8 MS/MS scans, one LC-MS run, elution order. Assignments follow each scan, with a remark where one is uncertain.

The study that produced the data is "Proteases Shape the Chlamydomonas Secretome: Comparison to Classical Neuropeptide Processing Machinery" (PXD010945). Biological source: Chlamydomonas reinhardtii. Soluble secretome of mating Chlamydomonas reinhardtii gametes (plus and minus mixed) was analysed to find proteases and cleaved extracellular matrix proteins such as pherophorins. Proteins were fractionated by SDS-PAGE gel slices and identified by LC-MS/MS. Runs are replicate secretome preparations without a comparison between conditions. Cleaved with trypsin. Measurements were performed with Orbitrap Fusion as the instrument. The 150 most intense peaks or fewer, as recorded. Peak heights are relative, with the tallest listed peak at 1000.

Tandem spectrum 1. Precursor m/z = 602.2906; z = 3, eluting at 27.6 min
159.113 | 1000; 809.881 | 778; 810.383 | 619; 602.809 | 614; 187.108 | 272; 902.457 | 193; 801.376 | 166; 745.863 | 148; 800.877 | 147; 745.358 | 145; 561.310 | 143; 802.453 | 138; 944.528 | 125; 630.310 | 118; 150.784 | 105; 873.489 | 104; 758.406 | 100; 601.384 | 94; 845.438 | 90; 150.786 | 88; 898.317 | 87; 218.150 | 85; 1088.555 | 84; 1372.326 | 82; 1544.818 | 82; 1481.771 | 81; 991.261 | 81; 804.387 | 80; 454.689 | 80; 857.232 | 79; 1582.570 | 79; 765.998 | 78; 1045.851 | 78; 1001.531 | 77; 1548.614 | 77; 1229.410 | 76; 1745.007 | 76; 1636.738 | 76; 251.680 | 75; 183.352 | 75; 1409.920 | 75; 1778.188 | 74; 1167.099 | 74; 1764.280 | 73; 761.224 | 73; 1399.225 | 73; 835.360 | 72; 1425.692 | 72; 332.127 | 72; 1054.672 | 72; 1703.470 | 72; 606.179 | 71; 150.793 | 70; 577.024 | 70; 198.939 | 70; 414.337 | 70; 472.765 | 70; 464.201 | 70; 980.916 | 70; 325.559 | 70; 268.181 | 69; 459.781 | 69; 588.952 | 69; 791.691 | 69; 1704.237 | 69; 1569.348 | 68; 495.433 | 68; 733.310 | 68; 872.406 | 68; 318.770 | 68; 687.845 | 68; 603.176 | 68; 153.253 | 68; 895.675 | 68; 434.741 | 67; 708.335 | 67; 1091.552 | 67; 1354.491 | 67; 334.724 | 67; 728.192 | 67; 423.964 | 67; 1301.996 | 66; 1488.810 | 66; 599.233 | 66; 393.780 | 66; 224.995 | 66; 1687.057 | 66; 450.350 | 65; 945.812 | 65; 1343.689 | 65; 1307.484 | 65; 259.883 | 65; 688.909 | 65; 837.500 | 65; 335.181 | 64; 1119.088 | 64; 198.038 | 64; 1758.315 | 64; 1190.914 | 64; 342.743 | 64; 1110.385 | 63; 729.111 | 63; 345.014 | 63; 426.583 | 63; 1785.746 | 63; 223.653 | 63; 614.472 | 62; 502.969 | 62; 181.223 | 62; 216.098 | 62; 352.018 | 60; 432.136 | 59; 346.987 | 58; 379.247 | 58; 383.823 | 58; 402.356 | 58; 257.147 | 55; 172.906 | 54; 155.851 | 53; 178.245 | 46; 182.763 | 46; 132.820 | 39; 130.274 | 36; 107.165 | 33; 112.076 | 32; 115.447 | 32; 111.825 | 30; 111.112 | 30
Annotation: -
Ranking: no peptide assigned
Neutral mass: 1803.850 Da

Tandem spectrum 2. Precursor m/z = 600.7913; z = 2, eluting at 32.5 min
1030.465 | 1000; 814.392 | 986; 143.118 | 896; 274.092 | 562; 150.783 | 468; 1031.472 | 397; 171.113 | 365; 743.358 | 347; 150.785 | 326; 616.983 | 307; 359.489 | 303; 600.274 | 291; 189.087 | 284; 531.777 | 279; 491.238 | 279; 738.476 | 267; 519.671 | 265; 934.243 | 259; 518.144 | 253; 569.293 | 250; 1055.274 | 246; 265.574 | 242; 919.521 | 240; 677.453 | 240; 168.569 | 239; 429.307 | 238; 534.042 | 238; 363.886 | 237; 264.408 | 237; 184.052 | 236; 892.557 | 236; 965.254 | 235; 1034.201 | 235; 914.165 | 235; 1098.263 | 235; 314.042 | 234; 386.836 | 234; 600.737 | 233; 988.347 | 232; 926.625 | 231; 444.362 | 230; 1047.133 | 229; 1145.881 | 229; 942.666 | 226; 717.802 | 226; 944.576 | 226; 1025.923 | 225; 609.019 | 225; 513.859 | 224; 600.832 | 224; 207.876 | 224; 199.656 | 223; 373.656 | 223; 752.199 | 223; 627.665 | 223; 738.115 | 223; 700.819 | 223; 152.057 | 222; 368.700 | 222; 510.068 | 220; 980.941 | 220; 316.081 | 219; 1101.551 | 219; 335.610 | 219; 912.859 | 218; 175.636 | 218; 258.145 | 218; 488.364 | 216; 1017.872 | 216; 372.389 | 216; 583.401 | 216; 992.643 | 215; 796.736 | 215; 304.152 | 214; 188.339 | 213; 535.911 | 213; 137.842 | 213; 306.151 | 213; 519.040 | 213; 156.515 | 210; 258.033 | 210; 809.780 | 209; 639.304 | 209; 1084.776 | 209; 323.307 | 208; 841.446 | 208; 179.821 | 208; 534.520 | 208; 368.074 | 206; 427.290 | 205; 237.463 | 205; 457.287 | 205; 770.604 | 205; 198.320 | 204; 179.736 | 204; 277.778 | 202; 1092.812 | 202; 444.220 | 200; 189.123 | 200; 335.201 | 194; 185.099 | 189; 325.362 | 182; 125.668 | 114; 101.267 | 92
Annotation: -
Ranking: unknown
Neutral mass: 1199.568 Da

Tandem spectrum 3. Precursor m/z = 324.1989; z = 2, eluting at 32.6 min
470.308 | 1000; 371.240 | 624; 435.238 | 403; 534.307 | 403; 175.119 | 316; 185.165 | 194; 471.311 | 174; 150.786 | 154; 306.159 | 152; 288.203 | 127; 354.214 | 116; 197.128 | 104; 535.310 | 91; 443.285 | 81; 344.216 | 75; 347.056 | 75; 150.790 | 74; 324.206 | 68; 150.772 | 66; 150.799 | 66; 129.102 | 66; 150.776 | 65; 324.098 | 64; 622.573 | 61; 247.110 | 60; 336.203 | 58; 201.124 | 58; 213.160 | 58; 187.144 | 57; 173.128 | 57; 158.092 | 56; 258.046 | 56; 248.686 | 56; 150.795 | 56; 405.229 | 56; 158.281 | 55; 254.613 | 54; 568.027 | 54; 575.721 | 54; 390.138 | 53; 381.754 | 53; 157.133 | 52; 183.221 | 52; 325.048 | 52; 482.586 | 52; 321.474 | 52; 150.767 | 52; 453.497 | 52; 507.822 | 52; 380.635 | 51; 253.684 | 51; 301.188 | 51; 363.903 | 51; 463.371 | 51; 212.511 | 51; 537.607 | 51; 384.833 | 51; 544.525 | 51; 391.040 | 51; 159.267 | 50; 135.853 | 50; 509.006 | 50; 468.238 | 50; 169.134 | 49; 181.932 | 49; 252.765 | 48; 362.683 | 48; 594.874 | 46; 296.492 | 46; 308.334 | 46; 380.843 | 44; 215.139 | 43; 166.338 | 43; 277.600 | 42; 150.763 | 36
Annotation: -
Ranking: unidentified
Neutral mass: 646.383 Da

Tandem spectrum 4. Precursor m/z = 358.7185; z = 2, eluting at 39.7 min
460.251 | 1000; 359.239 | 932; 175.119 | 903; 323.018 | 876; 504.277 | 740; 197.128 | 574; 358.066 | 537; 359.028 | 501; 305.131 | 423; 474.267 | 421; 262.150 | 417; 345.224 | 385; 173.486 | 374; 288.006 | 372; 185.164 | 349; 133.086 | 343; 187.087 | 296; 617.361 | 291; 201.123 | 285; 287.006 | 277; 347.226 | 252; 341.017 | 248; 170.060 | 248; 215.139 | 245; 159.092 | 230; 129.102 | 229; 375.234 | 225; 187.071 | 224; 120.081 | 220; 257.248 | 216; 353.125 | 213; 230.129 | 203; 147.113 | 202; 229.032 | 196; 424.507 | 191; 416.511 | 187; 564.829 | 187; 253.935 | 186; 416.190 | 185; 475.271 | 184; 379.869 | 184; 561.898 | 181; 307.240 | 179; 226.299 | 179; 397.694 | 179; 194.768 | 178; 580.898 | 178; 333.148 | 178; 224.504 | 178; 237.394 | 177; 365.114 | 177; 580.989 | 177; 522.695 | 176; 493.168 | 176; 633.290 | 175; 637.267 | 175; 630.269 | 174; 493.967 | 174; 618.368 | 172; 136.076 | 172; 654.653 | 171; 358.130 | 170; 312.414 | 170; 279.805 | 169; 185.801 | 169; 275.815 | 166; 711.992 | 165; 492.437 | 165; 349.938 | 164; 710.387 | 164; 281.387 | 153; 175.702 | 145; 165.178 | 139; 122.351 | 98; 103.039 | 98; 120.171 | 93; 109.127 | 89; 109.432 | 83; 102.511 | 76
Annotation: -
Ranking: unassigned
Neutral mass: 715.422 Da

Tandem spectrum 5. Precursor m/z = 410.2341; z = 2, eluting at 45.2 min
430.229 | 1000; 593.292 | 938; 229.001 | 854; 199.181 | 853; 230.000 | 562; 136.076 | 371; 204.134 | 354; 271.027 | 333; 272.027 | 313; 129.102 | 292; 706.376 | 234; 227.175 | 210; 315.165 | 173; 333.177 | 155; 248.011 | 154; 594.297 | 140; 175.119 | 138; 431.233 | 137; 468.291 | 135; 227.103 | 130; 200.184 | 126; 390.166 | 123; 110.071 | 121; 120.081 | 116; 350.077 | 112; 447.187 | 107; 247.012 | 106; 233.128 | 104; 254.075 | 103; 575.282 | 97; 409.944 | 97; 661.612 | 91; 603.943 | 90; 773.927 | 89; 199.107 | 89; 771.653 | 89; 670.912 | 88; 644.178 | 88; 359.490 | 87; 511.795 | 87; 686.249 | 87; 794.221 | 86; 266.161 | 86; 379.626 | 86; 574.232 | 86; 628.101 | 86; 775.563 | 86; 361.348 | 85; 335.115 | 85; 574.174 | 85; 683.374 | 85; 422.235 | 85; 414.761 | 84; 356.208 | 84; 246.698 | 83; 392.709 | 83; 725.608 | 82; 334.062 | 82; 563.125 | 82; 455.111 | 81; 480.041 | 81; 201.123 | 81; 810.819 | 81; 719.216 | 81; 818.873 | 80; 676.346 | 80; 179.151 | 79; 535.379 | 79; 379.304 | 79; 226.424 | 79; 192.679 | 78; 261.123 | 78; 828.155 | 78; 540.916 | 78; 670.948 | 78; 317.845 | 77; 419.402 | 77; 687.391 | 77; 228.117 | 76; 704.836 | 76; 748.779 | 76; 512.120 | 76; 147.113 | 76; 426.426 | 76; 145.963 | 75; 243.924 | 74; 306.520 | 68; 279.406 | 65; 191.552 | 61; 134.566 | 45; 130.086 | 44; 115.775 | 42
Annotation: 147.113 [y1]; 204.134 [y2]; 333.177 [y3]; 430.229 [y4]; 593.292 [y5]; 706.376 [y6]; 227.175 [b2]; 129.102 [y1-H2O]; 130.086 [y1-NH3]; 315.165 [y3-H2O]; 575.282 [y5-H2O]; 199.181 [a2]; 390.166 [int. YPE]; 447.187 [int. YPEG]; 136.076 [imm(Y)]; 200.184 [a2 M+1]; 431.233 [y4 M+1]; 594.297 [y5 M+1]
Ranking:
  LLYPEGK, probability 0.98
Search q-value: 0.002; Neutral mass: 818.454 Da

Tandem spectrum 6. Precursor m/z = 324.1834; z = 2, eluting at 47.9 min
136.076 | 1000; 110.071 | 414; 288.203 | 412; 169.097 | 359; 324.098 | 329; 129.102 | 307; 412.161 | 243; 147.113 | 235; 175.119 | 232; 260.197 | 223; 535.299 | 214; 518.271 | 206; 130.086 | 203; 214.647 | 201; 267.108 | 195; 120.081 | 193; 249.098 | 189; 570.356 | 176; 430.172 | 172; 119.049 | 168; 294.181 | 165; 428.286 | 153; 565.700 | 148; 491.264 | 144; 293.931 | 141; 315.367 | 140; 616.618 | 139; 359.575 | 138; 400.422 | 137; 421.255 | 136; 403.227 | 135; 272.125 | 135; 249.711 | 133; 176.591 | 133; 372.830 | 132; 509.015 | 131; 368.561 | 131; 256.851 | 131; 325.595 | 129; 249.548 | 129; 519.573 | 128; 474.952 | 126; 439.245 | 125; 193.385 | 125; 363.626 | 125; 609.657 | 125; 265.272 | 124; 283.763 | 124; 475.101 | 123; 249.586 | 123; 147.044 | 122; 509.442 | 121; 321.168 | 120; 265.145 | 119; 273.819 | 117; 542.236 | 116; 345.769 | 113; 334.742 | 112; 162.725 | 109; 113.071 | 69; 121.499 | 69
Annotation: -
Ranking: no reliable match
Neutral mass: 646.352 Da

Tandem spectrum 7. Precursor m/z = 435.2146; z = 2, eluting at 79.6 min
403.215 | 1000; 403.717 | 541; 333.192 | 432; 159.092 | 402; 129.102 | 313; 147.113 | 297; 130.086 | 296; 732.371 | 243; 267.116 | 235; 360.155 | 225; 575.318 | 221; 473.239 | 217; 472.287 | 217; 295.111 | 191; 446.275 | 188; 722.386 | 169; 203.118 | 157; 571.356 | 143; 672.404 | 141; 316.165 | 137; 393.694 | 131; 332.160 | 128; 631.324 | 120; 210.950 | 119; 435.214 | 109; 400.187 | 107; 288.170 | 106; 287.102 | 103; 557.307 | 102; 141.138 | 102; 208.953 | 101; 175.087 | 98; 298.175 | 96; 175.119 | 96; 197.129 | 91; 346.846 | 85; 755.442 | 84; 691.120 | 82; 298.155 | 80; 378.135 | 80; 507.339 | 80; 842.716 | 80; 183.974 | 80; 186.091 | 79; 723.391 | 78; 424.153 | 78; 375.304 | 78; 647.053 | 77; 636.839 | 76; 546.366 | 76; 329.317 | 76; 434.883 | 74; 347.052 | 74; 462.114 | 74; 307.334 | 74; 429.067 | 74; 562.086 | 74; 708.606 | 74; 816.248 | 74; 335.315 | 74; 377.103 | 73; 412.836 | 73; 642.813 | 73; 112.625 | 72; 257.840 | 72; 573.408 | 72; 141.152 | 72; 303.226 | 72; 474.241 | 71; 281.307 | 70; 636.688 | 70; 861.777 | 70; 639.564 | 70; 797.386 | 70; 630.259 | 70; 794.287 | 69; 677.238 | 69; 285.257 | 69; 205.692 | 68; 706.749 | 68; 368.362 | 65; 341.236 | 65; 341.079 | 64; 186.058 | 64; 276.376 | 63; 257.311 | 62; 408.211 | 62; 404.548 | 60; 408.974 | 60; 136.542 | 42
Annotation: -
Ranking: unidentified
Neutral mass: 868.415 Da

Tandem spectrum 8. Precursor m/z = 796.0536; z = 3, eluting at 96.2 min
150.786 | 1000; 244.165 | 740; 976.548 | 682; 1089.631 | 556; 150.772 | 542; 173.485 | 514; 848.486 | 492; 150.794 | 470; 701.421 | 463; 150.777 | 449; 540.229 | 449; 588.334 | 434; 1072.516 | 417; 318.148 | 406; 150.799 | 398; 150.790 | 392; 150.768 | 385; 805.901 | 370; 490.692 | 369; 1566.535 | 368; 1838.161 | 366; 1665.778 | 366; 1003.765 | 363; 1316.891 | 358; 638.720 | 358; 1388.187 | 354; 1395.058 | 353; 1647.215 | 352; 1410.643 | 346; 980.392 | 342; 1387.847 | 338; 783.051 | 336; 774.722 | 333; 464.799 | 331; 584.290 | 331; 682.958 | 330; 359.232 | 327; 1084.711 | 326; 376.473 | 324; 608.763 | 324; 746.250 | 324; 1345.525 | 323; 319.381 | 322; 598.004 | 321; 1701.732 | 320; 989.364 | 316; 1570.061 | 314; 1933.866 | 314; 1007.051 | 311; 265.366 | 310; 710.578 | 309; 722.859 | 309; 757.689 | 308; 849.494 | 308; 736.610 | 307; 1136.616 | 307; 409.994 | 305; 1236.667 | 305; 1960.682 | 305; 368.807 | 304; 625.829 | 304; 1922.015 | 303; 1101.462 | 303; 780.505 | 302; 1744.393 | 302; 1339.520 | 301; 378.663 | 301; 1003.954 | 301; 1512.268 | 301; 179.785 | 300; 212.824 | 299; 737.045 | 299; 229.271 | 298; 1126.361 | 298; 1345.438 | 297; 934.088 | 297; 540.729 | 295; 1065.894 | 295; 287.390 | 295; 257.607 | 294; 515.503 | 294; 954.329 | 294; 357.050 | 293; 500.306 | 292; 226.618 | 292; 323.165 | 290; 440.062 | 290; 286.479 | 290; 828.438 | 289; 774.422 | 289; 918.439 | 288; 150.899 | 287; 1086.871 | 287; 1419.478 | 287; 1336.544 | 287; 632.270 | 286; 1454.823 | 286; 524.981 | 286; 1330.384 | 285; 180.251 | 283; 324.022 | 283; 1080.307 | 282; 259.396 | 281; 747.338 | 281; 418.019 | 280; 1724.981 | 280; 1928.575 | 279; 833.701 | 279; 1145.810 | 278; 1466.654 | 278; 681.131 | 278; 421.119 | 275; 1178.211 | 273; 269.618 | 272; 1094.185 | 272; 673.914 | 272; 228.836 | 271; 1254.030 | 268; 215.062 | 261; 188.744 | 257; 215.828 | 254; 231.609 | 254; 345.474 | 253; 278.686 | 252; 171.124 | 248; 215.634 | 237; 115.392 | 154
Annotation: -
Ranking: unknown
Neutral mass: 2385.139 Da